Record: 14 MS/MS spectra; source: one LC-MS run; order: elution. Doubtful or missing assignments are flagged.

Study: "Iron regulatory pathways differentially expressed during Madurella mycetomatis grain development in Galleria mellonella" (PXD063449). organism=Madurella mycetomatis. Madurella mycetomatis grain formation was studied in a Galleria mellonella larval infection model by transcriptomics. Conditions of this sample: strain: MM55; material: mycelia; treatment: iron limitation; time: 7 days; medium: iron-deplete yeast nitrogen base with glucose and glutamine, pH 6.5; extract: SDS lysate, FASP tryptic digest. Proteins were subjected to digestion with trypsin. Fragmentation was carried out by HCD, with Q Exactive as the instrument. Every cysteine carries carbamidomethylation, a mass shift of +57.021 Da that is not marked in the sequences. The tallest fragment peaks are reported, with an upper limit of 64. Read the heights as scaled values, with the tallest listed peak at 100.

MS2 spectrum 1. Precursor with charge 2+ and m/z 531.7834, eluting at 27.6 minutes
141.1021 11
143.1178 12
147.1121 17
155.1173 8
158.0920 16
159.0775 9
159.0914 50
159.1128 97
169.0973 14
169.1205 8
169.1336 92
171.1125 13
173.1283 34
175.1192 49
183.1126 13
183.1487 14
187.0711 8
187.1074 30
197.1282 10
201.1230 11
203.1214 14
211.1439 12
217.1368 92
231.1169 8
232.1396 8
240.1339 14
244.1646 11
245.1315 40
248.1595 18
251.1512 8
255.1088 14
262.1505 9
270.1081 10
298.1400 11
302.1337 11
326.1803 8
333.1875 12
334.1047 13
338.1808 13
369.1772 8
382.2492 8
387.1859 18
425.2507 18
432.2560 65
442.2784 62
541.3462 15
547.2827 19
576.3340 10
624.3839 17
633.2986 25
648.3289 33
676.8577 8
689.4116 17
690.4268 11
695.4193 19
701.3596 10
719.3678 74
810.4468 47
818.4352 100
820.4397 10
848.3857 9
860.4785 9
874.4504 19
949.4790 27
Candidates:
1. IMVATDVASR (prob. 99%)
Mods: none
Precursor mass error: -1.6 ppm
Matched intensity: 38%
Species: Madurella mycetomatis
Measured neutral mass: 1061.552 Da
Termini: one end was not made by the enzyme
Marked peaks: 158.0920: y1-NH3 | 175.1192: y1 | 217.1368: a2 | 245.1315: b2 | 262.1505: y2 | 333.1875: y3 | 387.1859: int(VATD) | 432.2560: y4 | 547.2827: y5 | 648.3289: y6 | 701.3596: y7-H2O | 719.3678: y7 | 818.4352: y8 | 949.4790: y9

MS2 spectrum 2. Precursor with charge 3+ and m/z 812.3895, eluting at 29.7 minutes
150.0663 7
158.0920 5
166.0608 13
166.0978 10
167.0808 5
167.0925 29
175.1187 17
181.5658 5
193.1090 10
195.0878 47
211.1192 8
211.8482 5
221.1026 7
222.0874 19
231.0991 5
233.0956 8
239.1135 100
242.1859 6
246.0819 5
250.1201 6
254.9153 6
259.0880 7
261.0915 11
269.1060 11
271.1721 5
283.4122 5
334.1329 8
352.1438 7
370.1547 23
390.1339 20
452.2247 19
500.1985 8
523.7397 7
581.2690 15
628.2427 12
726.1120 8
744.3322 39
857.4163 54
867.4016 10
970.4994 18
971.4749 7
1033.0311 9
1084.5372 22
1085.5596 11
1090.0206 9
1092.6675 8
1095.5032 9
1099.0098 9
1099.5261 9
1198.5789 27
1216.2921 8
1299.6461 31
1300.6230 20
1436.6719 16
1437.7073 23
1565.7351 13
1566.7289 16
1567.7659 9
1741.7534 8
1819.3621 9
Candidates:
1. THMEELKEHTNNILYENYR selected as M+1 (prob. 99%)
Mods: none
Matched intensity: 56%
Species: Madurella mycetomatis
Measured neutral mass: 2434.147 Da (M+1 peak)
Marked peaks: 158.0920: y1-NH3 | 175.1187: y1 | 211.1192: a2 | 221.1026: b2-H2O | 233.0956: int(ME-CO) | 239.1135: b2 | 242.1859: int(LK) | 261.0915: int(ME) | 269.1060: int(HM) | 352.1438: b3-H2O | 370.1547: b3 | 390.1339: int(MEE) | 452.2247: y3 | 581.2690: y4 | 628.2427: b5 | 744.3322: y5 | 857.4163: y6 | 970.4994: y7 | 1084.5372: y8 | 1090.0206: y17-NH3^2 | 1198.5789: y9 | 1299.6461: y10 | 1565.7351: y12 | 1566.7289: y12 M+1

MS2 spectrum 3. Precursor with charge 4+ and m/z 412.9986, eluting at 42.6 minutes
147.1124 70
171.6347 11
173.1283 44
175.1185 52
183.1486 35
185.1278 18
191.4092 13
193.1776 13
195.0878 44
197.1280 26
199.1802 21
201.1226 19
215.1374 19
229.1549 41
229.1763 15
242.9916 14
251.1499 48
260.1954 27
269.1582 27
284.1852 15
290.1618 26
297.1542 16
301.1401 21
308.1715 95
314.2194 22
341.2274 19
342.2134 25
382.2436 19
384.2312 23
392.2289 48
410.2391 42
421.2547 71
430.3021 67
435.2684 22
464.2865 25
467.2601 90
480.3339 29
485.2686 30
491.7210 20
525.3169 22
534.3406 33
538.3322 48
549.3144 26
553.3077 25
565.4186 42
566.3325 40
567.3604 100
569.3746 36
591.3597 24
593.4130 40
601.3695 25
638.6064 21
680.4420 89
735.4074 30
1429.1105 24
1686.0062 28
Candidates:
1. ELKGGVAGGSILHGLLK (prob. 90%)
Mods: none
Precursor mass error: -1.1 ppm
Matched intensity: 40%
Species: Madurella mycetomatis
Measured neutral mass: 1647.965 Da
Termini: one end was not made by the enzyme
Marked peaks: 147.1124: y1 | 215.1374: a2 | 260.1954: y2 | 284.1852: y5^2 | 308.1715: int(LHG) | 342.2134: int(KGGV) | 410.2391: b4-H2O | 421.2547: int(ILHG) | 430.3021: y4 | 467.2601: b5-H2O | 485.2686: b5 | 566.3325: b6-H2O | 567.3604: y5 | 680.4420: y6

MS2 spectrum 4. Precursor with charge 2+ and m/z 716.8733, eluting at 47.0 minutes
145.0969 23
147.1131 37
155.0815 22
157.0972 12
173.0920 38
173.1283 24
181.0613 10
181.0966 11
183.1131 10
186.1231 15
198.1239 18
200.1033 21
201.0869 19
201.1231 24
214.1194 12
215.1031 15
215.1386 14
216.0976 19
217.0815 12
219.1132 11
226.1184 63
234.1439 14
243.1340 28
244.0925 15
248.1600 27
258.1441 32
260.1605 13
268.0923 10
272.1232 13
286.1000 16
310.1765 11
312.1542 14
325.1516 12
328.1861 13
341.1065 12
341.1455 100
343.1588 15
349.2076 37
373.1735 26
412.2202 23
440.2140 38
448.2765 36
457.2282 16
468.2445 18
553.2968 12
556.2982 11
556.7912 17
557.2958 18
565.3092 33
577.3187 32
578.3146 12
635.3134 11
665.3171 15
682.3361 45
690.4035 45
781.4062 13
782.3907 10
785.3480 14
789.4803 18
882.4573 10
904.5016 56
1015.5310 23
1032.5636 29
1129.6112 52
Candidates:
1. ATMPQDVLEVTTK (prob. 99%)
Mods: none
Precursor mass error: +2.9 ppm
Matched intensity: 55%
Species: Madurella mycetomatis
Measured neutral mass: 1431.732 Da
Termini: one end was not made by the enzyme
Marked peaks: 145.0969: a2 | 147.1131: y1 | 155.0815: b2-H2O | 173.0920: b2 | 248.1600: y2 | 328.1861: int(DVL) | 341.1455: int(PQD) | 343.1588: int(QDV) | 349.2076: y3 | 440.2140: int(PQDV) | 448.2765: y4 | 457.2282: int(DVLE) | 553.2968: int(PQDVL) | 556.2982: y10-H2O^2 | 556.7912: y10-NH3^2 | 557.2958: y10-NH3^2 M+1 | 565.3092: y10^2 | 577.3187: y5 | 682.3361: int(PQDVLE) | 690.4035: y6 | 789.4803: y7 | 904.5016: y8 | 1015.5310: y9-NH3 | 1032.5636: y9 | 1129.6112: y10

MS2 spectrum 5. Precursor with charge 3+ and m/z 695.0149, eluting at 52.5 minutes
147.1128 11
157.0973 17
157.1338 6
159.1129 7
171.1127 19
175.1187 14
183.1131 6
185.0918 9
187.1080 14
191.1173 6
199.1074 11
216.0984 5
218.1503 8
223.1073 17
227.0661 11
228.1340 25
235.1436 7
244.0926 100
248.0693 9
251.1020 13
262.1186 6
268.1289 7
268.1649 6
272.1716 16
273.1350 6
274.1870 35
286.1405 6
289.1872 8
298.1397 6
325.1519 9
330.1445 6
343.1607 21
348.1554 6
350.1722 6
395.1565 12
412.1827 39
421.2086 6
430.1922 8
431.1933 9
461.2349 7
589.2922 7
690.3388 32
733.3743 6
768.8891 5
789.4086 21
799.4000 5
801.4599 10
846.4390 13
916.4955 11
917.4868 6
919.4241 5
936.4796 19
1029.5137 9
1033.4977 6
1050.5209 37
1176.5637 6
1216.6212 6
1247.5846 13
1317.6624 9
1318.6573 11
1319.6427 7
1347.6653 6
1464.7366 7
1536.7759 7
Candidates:
1. TPSYVAFTEEERLVGDAAK (prob. 90%)
Mods: none
Precursor mass error: -2.0 ppm
Matched intensity: 15%
Species: Madurella mycetomatis
Measured neutral mass: 2082.023 Da
Termini: one end was not made by the enzyme
Marked peaks: 147.1128: y1 | 171.1127: a2 | 199.1074: b2 | 218.1503: y2 | 268.1289: b3-H2O | 286.1405: b3 | 289.1872: y3 | 431.1933: b4-H2O | 461.2349: y5 | 1216.6212: y11 | 1317.6624: y12 | 1318.6573: y12 M+1 | 1464.7366: y13

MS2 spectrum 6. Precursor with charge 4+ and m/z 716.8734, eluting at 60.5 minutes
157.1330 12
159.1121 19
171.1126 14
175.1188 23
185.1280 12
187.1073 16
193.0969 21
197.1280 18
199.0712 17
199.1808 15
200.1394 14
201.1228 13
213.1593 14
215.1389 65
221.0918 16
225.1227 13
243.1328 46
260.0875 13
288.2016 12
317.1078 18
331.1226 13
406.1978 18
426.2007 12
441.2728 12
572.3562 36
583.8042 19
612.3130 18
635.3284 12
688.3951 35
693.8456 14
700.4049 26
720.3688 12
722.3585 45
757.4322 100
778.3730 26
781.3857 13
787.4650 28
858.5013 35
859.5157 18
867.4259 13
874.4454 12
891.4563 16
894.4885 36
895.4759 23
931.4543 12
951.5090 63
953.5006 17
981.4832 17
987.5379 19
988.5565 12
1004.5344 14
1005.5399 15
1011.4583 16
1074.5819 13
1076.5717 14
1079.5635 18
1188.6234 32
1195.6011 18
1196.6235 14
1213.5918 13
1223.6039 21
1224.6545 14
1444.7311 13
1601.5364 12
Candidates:
1. LEYFKNDTLALIGYGSQGHGQGLNLR (prob. 99%)
Mods: none
Precursor mass error: +1.0 ppm
Matched intensity: 53%
Species: Madurella mycetomatis
Measured neutral mass: 2863.464 Da
Termini: one end was not made by the enzyme
Marked peaks: 157.1330: int(LA-CO) | 171.1126: int(IG) | 175.1188: y1 | 185.1280: int(LA) | 193.0969: int(GY-CO) | 215.1389: a2 | 221.0918: int(GY) | 225.1227: b2-H2O | 243.1328: b2 | 288.2016: y2 | 331.1226: int(NDT) | 406.1978: b3 | 572.3562: y5 | 583.8042: y11^2 | 612.3130: y12^2 | 693.8456: y13^2 | 700.4049: y6 | 722.3585: y14^2 | 757.4322: y7 | 778.3730: b6-NH3 | 894.4885: y8 | 951.5090: y9 | 1011.4583: b8 | 1079.5635: y10 | 1195.6011: b10 | 1223.6039: y12

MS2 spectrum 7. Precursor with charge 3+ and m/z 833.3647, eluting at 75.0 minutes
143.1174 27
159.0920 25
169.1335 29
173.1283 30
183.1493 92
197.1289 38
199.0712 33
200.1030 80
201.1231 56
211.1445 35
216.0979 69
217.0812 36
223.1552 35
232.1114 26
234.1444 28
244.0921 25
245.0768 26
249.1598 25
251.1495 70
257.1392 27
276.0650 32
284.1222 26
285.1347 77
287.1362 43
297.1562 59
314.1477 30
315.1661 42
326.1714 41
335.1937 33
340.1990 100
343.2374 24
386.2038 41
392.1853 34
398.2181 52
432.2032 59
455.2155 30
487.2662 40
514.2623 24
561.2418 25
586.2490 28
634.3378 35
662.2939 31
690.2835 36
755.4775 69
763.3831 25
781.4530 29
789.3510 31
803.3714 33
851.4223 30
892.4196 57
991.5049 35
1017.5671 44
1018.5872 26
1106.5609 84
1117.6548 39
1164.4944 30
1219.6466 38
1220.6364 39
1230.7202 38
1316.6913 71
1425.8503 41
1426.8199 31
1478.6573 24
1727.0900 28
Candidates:
1. VTNAQSEGTTNEDCVEEFFHLA (prob. 90%)
Mods: only the fixed ones
Precursor mass error: +0.8 ppm
Matched intensity: 28%
Species: Madurella mycetomatis
Measured neutral mass: 2497.072 Da
Termini: one end was not made by the enzyme
Marked peaks: 173.1283: a2 | 201.1231: b2 | 287.1362: int(TNA) | 297.1562: b3-H2O | 314.1477: int(NAQ) | 315.1661: b3 | 340.1990: y3 | 386.2038: b4 | 398.2181: int(FHL) | 432.2032: int(FFH) | 487.2662: y4 | 514.2623: b5 | 561.2418: int(EFFH) | 634.3378: y5 | 763.3831: y6 | 892.4196: y7

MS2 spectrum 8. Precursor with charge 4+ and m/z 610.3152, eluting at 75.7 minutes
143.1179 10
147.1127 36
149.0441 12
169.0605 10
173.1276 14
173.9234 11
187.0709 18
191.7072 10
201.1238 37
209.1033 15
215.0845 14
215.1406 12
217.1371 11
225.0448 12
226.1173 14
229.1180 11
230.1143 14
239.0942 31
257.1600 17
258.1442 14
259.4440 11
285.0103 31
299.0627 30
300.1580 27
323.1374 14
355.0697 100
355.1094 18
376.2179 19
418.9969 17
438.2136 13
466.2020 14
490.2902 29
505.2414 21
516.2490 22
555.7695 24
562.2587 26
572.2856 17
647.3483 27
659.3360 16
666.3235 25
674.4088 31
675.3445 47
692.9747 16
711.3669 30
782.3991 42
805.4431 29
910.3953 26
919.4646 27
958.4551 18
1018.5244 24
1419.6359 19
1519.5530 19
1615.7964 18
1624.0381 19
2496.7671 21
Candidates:
1. NDKFGIIEGLMTTVHAYTATQK (prob. 90%)
Mods: none
Precursor mass error: +0.2 ppm
Matched intensity: 27%
Species: Madurella mycetomatis
Measured neutral mass: 2437.232 Da
Termini: one end was not made by the enzyme
Marked peaks: 147.1127: y1 | 257.1600: y2-H2O | 258.1442: y2-NH3 | 376.2179: y3 | 505.2414: b4 | 562.2587: b5 | 647.3483: a6 | 675.3445: b6 | 711.3669: y6 | 782.3991: y7 | 919.4646: y8 | 1018.5244: y9

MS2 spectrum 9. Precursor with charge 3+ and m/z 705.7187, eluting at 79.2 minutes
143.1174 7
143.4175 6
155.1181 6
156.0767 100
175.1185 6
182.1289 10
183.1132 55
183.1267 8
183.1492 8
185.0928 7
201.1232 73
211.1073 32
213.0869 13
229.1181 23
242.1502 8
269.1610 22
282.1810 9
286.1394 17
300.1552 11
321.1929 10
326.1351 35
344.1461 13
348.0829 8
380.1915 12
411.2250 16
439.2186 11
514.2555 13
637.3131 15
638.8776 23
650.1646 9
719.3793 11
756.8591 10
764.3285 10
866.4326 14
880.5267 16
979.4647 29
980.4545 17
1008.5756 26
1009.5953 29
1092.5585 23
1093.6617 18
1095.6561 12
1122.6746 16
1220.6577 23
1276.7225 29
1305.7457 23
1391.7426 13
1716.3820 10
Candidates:
1. EVDIGIPDPTGRLEILQIH (prob. 90%)
Mods: none
Precursor mass error: -1.4 ppm
Matched intensity: 49%
Species: Madurella mycetomatis
Measured neutral mass: 2114.134 Da
Termini: one end was not made by the enzyme
Marked peaks: 156.0767: y1 | 185.0928: int(PD-CO) | 201.1232: a2 | 211.1073: b2-H2O | 213.0869: int(PD) | 229.1181: b2 | 242.1502: int(LQ) | 269.1610: y2 | 286.1394: int(DIG) | 326.1351: b3-H2O | 344.1461: b3 | 380.1915: y3-NH3 | 439.2186: b4-H2O | 514.2555: b5 | 638.8776: y11^2 | 1276.7225: y11 | 1391.7426: y12

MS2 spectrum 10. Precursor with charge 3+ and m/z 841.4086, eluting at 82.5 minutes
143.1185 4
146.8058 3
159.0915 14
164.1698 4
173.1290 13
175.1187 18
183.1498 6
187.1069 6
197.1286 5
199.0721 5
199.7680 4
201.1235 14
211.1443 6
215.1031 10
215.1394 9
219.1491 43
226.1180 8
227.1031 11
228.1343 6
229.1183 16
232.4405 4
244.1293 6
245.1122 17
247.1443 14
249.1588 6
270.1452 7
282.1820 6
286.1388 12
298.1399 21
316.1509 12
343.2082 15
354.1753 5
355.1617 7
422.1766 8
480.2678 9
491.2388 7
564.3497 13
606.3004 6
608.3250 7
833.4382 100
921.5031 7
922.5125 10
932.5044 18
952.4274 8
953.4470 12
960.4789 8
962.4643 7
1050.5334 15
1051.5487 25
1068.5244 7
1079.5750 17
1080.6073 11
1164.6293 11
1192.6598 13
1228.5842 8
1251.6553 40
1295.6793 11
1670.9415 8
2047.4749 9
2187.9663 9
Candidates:
1. FVESGFWNFDTLFVPQQHPAR (prob. 90%)
Mods: none
Precursor mass error: -5.5 ppm
Matched intensity: 42%
Species: Madurella mycetomatis
Measured neutral mass: 2521.204 Da
Termini: one end was not made by the enzyme
Marked peaks: 159.0915: Imm-W | 175.1187: y1 | 219.1491: a2 | 247.1443: b2 | 298.1399: int(VES-H2O) | 316.1509: int(VES) | 343.2082: y3 | 354.1753: int(PQQ) | 480.2678: y4 | 491.2388: int(PQQH) | 608.3250: y5 | 833.4382: y7 | 932.5044: y8 | 1079.5750: y9 | 1192.6598: y10

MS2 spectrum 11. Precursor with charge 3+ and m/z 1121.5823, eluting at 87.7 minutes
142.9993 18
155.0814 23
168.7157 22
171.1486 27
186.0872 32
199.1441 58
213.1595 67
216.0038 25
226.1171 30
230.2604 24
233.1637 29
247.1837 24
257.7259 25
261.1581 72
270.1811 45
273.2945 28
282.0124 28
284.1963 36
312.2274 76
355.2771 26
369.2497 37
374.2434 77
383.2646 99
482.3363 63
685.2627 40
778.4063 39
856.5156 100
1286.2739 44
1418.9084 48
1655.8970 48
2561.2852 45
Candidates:
1. VVLVAVPGAFTPTCQEQHITSYLANLEQFK selected as M+2 (prob. 60%)
2. something unlisted (prob. 40%)
Measured neutral mass: 3361.725 Da (M+2 peak)
Marked peaks: 171.1486: a2 | 199.1441: b2 | 312.2274: b3 | 482.3363: b5 | 778.4063: y6

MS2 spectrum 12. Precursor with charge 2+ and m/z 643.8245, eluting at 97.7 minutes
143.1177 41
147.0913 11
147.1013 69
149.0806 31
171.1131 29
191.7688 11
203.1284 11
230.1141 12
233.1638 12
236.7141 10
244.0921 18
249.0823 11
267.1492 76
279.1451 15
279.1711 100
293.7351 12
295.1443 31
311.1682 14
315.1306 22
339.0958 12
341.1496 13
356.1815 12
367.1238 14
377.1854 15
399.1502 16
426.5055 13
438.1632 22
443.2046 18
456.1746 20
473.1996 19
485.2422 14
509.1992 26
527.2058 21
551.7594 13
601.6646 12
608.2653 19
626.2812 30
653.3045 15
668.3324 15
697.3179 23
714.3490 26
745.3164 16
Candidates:
1. AVANETGAFFFL (prob. 65%)
2. something unlisted (prob. 35%)
Measured neutral mass: 1285.634 Da
Marked peaks: 143.1177: a2 | 171.1131: b2 | 230.1141: int(TGA) | 279.1711: y2 | 315.1306: int(ANE) | 485.2422: b5 | 626.2812: b7-NH3 | 697.3179: b8-NH3 | 714.3490: b8

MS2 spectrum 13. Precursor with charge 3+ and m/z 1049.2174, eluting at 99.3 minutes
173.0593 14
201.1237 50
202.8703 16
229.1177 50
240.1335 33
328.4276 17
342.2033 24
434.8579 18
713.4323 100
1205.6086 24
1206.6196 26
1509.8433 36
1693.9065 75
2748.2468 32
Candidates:
1. DLLMGIFEAGFEKPSPIQEESIPVALTGR selected as M+1 (prob. 60%)
2. something unlisted (prob. 40%)
Measured neutral mass: 3144.630 Da (M+1 peak)
Marked peaks: 201.1237: a2 | 229.1177: b2 | 342.2033: b3 | 713.4323: y7 | 1509.8433: y14 | 1693.9065: y16

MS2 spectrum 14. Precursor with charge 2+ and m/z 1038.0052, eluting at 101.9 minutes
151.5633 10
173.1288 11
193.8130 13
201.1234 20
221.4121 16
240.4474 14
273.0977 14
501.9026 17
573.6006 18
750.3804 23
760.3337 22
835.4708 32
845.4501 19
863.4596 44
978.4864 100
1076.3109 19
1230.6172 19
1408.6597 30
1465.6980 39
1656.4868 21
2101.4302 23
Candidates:
1. RSEYTLIDISDDGFLSLM (prob. 90%)
Mods: none
Precursor mass error: +1.4 ppm
Matched intensity: 61%
Species: Madurella mycetomatis
Measured neutral mass: 2073.996 Da
Termini: one end was not made by the enzyme
Marked peaks: 173.1288: int(IS-CO) | 201.1234: int(IS) | 750.3804: b6 | 835.4708: a7 | 845.4501: b7-H2O | 863.4596: b7 | 978.4864: b8 | 1408.6597: b12 | 1465.6980: b13